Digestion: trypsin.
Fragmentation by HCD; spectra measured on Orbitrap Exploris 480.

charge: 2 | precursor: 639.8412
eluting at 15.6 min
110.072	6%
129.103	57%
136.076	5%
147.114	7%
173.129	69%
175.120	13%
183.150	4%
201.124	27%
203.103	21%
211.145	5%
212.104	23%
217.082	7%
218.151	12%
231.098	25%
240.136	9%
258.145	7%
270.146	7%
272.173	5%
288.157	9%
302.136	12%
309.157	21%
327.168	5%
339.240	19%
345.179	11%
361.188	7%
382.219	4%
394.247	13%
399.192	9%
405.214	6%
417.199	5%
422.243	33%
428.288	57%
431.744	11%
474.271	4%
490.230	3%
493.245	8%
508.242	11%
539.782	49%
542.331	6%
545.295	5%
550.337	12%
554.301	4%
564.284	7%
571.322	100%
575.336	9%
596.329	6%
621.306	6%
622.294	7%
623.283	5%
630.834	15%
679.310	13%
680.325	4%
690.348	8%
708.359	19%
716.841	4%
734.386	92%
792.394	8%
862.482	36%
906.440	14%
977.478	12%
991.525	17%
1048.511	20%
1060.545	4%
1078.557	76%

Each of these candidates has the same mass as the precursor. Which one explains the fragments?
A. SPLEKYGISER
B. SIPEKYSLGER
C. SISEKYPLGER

The answer is C, SISEKYPLGER. The b and y ions that match come to 2 for A, 7 for B and 16 for C.

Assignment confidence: confident, 99%
Marked peaks:
m/z 571.322: y5
m/z 734.386: y6
m/z 1078.557: y9
m/z 173.129: a2
m/z 539.782: y9^2
m/z 862.482: y7
m/z 201.124: b2
m/z 708.359: b6
m/z 991.525: y8
m/z 630.834: p-H2O^2
m/z 175.120: y1
m/z 431.744: y7^2
m/z 345.179: internal-SEK
m/z 508.242: internal-SEKY
m/z 399.192: b4-H2O
m/z 288.157: b3
m/z 240.136: internal-EK-H2O
m/z 690.348: b6-H2O
m/z 270.146: b3-H2O
m/z 217.082: internal-SE
m/z 258.145: internal-EK
m/z 361.188: y3
m/z 596.329: y10^2
m/z 211.145: internal-PL
m/z 417.199: b4
m/z 327.168: internal-SEK-H2O
m/z 136.076: imm(Y)
m/z 545.295: b5
m/z 474.271: y4
m/z 1060.545: y9-H2O
m/z 183.150: internal-PL-CO
m/z 554.301: y5-NH3
Likely interfering peptide: TEAANLDASMQK (2+, m/z 639.81): y1 147.114, b2 231.098, b3 302.136, y4 493.245, y5 564.284, y6 679.310, y7 792.394, y8 906.440, y9 977.478, y10 1048.511